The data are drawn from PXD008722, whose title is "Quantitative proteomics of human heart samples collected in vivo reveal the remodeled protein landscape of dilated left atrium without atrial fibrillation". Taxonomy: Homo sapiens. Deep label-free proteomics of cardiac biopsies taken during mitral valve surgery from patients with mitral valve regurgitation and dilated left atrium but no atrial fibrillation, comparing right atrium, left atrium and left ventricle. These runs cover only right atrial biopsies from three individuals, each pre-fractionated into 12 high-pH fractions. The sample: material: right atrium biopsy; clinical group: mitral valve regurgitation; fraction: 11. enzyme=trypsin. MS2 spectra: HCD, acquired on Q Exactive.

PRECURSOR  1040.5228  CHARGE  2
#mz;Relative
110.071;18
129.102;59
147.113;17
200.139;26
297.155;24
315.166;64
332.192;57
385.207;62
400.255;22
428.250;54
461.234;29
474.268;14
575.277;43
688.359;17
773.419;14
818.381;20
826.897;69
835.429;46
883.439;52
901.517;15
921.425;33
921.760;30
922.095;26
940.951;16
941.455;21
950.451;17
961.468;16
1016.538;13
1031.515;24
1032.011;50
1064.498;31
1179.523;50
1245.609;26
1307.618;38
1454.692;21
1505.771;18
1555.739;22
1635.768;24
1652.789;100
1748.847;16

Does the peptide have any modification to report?
Nope.

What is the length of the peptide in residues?
18 residues.

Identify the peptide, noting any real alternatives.
AKDLPTFKDNDFLNEGQK
Certainty: 0.99
Lower-ranked matches: nothing close

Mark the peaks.
147.113 y1, 332.192 y3, 461.234 y4, 575.277 y5, 688.359 y6, 835.429 y7, 950.451 y8, 1064.498 y9, 1179.523 y10, 1307.618 y11, 1454.692 y12, 1555.739 y13, 1652.789 y14, 826.897 y14++, 883.439 y15++, 940.951 y16++, 200.139 b2, 315.166 b3, 428.250 b4, 773.419 b7, 901.517 b8, 1016.538 b9, 1245.609 b11, 1505.771 b13, 1748.847 b15, 129.102 y1-H2O, 1635.768 y14-NH3, 818.381 y14-NH3++, 297.155 b3-H2O, 400.255 a4, 1031.515 precursor-H2O++, 1032.011 precursor-NH3++, 474.268 int PTFK, 941.455 y16++ isotope

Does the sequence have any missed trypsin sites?
missed=2; after K2 and K8.

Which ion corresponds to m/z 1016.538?
Peak m/z 1016.538 -> b9: the first 9 residues (AKDLPTFKD), charge 1+.

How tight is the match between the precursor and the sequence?
Since the calculated m/z is 1040.5209, the error works out to +1.8 ppm.

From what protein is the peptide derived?
Phosphatidylinositol 5-phosphate 4-kinase type-2 beta (PIP4K2B, P78356), residues 232 to 249.